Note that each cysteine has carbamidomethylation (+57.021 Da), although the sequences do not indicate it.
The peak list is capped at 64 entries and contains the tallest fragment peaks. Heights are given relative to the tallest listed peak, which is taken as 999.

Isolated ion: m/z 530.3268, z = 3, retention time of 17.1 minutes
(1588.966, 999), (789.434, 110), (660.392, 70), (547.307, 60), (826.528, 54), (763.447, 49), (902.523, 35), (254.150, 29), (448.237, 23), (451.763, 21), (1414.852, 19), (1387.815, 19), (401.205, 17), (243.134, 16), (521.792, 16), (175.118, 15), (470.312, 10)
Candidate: IAPRPLDSLRPVVR - tentative, 60% or other - tentative, 40%
Fragment assignments: 1588.97 (precursor), 826.53 (y7), 763.45 (b7), 1414.85 (b13), 1387.82 (y12-NH3), 175.12 (y1), 470.31 (y4)

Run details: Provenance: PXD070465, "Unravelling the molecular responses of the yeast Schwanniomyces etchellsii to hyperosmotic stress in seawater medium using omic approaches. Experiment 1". Sample details: organism: Schwanniomyces etchellsii; strain: CECT 11406; material: yeast cells. enzyme=trypsin. Acquisition instrument: TripleTOF 6600+.